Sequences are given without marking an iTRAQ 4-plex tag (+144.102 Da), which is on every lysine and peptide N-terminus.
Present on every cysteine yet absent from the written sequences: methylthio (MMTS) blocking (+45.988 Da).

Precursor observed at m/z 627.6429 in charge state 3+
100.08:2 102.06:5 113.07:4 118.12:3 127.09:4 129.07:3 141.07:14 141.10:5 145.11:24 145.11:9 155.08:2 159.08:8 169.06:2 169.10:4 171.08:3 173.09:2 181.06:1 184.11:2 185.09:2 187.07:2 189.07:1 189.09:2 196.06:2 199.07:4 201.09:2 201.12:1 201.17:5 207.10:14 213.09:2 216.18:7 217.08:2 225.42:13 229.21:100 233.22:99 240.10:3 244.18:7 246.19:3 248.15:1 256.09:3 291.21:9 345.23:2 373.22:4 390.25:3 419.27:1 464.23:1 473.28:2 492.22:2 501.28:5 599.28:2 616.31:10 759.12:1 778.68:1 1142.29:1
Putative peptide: VEQDLAMGTDAEGEK, 0.90
Modified residues: only the fixed ones; Theoretical neutral mass: 1879.9077 Da; Mass error: -0.4 ppm; Explained intensity: 18%; Bonds covered: 5 of 14; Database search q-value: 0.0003; Residues the ladder does not order: L5-E14
Identified fragments: immonium E (102.06) | tag ion (145.11) | a1 (216.18) | b1 (244.18) | y1 (291.21) | a2 (345.23) | b2 (373.22) | a3 (473.28) | b3 (501.28) | b4-NH3 (599.28) | b4 (616.31)

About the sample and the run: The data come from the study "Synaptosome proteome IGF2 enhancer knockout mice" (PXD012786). Source organism: Mus musculus. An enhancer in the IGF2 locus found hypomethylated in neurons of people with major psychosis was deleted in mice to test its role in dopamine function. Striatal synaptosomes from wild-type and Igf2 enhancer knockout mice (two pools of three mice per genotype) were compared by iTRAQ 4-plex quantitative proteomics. The sample: strain: 129S1 background; material: striatal synaptosomes; itraq channels: wild type and Igf2 enhancer knockout striatum pools. Digestion of the proteins employed trypsin. The peptides were measured on Q Exactive.